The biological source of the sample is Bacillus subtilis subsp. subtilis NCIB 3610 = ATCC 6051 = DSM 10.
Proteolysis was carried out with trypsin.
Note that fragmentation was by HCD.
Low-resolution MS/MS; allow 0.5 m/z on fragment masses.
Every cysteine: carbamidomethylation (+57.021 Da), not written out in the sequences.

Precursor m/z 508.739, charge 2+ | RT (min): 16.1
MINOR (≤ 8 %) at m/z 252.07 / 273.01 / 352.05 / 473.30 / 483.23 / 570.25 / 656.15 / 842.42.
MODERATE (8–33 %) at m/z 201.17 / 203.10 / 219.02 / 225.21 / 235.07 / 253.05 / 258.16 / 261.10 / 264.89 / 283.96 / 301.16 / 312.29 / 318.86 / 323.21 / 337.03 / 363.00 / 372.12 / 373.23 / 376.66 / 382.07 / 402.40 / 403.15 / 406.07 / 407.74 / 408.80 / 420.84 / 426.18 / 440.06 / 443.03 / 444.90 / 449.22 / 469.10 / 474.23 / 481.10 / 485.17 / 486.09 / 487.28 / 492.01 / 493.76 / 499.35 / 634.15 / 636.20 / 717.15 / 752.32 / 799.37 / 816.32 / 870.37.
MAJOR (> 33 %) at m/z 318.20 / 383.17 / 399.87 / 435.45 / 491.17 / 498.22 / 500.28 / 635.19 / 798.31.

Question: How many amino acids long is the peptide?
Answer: Its length is 8 residues.

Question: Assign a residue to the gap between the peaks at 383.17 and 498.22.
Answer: The spacing of 115.05 matches aspartate (D), whose residue mass is 115.03.

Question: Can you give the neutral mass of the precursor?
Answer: Subtract 1.00728 from the m/z and multiply the result by 2: 1015.463 Da.

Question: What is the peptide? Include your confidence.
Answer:
1) FAYHDAHR (99%)

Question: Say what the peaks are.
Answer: 219.02 b2, 318.20 y5(2+), 382.07 b3, 383.17 y3, 399.87 y6(2+), 435.45 y7(2+), 498.22 y4, 499.35 y4+i, 634.15 b5, 635.19 y5, 636.20 y5+i, 798.31 y6, 799.37 y6+i, 842.42 b7

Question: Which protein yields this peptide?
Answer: Vegetative catalase (katA, P26901), residues 335 to 342.

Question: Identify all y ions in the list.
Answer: y3, y4, y5, y6 and y7.

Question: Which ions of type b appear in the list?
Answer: b2, b3, b5 and b7.